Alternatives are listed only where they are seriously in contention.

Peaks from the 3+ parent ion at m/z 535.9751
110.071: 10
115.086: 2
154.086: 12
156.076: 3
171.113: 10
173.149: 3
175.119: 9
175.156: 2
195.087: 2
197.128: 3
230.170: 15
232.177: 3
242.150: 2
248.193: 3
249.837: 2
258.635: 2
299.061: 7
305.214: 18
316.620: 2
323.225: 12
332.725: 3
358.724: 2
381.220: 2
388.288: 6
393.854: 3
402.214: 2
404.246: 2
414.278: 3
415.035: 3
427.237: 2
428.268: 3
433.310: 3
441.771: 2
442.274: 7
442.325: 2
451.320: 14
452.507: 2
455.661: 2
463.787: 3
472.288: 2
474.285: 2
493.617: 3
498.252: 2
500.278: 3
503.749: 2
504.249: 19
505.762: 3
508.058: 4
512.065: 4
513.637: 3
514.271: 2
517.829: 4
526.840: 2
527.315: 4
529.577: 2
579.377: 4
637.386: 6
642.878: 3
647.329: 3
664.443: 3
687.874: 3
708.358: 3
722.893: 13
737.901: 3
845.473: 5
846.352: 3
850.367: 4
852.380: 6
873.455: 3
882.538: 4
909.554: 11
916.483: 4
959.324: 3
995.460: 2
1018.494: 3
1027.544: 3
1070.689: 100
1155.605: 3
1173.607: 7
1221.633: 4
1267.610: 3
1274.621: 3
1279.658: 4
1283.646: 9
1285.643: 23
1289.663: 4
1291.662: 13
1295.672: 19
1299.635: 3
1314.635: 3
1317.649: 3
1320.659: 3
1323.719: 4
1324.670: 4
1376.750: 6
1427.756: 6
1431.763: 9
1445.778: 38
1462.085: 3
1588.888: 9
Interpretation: (+304.21)-HYREHQK(+304.21)
Match probability: 0.90
Modifications: a TMTpro tag on the N-terminus and a TMTpro tag on K7 | Chemical formula: C59[13C]14H114N18[15N]4O18 | Calculated monoisotopic mass: 1604.9033 Da | Intensity explained: 13% | Bonds covered: 5 of 6 | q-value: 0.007 | Protein's organism: Mus musculus | Measured neutral mass: 1604.903 Da | Residues the ladder does not order: Y2-R3
Fragment ions:
305.21: cleaved tag
451.32: y1
110.07: immonium H
442.27: b1
845.47: y4
579.38: y2
1027.54: b5
873.46: b4-17
433.31: y1-18
1155.61: b6
414.28: a1
505.76: b5-17^2+
514.27: b5^2+
381.22: b3^2+
358.72: y3^2+

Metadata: The sample was prepared from Mus musculus. The sample: strain: C57BL/6J; genotype: wild type; mixed in run: ages 6, 15, 24 and 30 months. Enzyme used for proteolysis: trypsin. The mass spectrometer was Orbitrap Fusion Lumos.